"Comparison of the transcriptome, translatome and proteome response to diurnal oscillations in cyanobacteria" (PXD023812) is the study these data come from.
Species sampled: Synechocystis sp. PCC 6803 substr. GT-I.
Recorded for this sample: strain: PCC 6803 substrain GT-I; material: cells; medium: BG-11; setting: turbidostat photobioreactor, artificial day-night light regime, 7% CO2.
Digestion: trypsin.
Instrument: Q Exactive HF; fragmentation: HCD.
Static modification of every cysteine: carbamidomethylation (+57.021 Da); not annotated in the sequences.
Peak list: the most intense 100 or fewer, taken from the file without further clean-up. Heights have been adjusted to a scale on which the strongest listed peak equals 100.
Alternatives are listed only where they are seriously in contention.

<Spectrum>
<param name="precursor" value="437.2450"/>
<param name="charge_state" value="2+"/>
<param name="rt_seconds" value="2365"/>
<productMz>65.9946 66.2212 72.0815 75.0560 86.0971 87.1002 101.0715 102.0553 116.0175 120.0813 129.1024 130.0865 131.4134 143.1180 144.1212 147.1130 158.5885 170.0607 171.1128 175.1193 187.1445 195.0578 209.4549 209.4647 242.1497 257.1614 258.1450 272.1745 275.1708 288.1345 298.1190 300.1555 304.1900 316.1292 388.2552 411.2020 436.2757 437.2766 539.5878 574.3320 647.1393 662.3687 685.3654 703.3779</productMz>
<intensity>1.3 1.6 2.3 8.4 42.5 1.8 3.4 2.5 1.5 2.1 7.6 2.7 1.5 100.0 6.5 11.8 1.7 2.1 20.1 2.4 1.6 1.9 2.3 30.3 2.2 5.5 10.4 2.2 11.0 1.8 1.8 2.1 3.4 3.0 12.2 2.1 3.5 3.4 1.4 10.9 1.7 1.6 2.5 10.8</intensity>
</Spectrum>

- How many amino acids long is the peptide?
  7 residues long.

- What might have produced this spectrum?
  GIEWLQK [0.99]

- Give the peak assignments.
  143.1180 (a(2)), 86.0971 (immonium L/I), 171.1128 (b(2)), 388.2552 (y(3)), 147.1130 (y(1)), 275.1708 (y(2)), 574.3320 (y(4)), 703.3779 (y(5)), 258.1450 (y(2)-17), 129.1024 (y(1)-18), 144.1212 (a(2) iso1), 257.1614 (y(2)-18), 101.0715 (immonium Q), 316.1292 (int EW), 130.0865 (y(1)-17), 685.3654 (y(5)-18), 102.0553 (immonium E), 242.1497 (int LQ), 300.1555 (b(3)), 298.1190 (int EW-18), 288.1345 (int EW-28), 87.1002 (immonium L/I iso1)

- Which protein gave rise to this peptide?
  Uncharacterized protein sll1766 (sll1766, P73639), residues 171 to 177.